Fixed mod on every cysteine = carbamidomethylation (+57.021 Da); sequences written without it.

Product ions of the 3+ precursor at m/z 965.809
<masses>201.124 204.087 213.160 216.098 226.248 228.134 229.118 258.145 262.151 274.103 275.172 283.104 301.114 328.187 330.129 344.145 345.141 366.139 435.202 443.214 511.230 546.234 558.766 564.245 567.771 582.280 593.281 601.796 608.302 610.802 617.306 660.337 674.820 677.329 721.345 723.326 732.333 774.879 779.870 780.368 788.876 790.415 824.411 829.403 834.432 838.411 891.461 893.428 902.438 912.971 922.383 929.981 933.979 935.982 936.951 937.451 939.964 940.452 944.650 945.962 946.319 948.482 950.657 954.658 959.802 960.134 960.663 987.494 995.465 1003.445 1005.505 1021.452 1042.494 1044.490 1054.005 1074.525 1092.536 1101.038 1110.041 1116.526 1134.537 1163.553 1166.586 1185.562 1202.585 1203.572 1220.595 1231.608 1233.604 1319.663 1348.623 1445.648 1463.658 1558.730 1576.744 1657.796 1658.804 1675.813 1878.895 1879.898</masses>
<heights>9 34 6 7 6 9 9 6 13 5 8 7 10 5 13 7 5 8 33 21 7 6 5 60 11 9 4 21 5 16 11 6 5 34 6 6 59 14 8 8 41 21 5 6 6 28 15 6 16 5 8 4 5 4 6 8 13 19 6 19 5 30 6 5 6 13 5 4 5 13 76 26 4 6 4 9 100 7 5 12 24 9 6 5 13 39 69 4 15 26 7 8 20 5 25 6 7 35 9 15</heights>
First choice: EGNPAGCHVVIVDDLVQSGGTLIECQK (99%)
Molecular formula: C121H199N35O43S2
Theoretical neutral mass: 2894.3902 Da
Share of listed intensity explained: 83%
Cleavages seen: 18 of 26
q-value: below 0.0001
Residues whose order the peaks leave open: E1-N3, P4-V9, Q26-K27
Annotated peaks:
1092.536 y10
1005.505 y9
1220.595 y11
564.245 y4
732.333 b14++
788.876 b15++
1203.572 y11-NH3
1675.813 b16
677.329 y5
435.202 y3
948.482 y8
838.411 b16++
1319.663 y12
1021.452 b10
1576.744 b15
1134.537 b11
601.796 y11-H2O++
790.415 y6
443.214 int(IVDD)
1463.658 b14
945.962 b18++
902.438 b17++
610.802 y11++
891.461 y7
1233.604 b12
1003.445 b10-H2O
330.129 int(VDD)
1202.585 y11-H2O
960.134 precursor-NH3+++
1116.526 b11-H2O
567.771 b11++
617.306 b12++
301.114 b3
1074.525 y10-H2O
229.118 int(DL)
201.124 int(DL-CO)
228.134 int(VQ)
780.368 b15-NH3++
922.383 b9
779.870 b15-H2O++
275.172 y2
937.451 b18-NH3++
1445.648 b14-H2O
511.230 b10++
216.098 int(QS)
344.145 int(DDL)
1348.623 b13
1658.804 b16-H2O isotope
1101.038 b22-H2O++
283.104 b3-H2O
258.145 y2-NH3
1166.586 b23++
213.160 int(VI)
546.234 y4-H2O
829.403 b16-H2O++
723.326 b14-H2O++
660.337 y12++
959.802 precursor-H2O+++
893.428 b17-H2O++
1657.796 b16-H2O
1044.490 b21-H2O++
936.951 b18-H2O++
674.820 b13++
558.766 b11-H2O++
1558.730 b15-H2O
328.187 int(IVD)
608.302 b12-H2O++
1110.041 b22++
987.494 y9-H2O

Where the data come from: The sample derives from Arabidopsis thaliana. Sample details: strain: Col-0; genotype: wild type; material: shoot; treatment: abscisic acid (ABA); dose: 50 µM; time: 90 min; extract: phosphopeptide enrichment (HAMMOC). Proteins were cut into peptides with trypsin. The instrument in this experiment was Q Exactive; ions were fragmented by HCD.